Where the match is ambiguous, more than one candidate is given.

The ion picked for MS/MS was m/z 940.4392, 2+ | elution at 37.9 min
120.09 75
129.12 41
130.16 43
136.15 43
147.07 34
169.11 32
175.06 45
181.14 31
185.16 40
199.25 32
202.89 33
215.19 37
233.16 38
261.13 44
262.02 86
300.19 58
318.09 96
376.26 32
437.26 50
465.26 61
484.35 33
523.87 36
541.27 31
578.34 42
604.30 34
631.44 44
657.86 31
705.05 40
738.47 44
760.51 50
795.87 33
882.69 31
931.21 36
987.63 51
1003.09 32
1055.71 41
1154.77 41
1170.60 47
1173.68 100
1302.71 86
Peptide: DSDFLEGEQVEFSHIK
Match confidence: confident, 99%
PTMs: none
Chemical formula: C83H122N20O30
Error: +0.1 ppm
Intensity explained: 49%
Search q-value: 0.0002
Peak identities:
- 120.09: immonium F
- 129.12: y1-H2O
- 147.07: y1
- 175.06: a2
- 185.16: b2-H2O
- 300.19: b3-H2O
- 318.09: b3
- 437.26: a4
- 465.26: b4
- 484.35: y4
- 578.34: b5
- 631.44: y5
- 760.51: y6
- 987.63: y8
- 1173.68: y10
- 1302.71: y11

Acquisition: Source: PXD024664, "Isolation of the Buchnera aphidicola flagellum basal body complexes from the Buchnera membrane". Origin (species): Buchnera aphidicola str. APS (Acyrthosiphon pisum). Tests a procedure to isolate flagellum basal body complexes from the membrane of the aphid endosymbiont Buchnera aphidicola. Samples were taken at five successive purification steps (lysate, pH 10, first spin, third spin, final pellet) and analysed by proteomics to follow the enrichment of flagellum-related proteins. Experimental condition: strain: APS (symbiont of Acyrthosiphon pisum); material: Buchnera cells isolated from pea aphids; host: Acyrthosiphon pisum line LSR1, 4th instar. The protease used was trypsin. Acquisition instrument: Orbitrap Fusion. Fragments were measured at unit resolution, so match them within 0.5 m/z.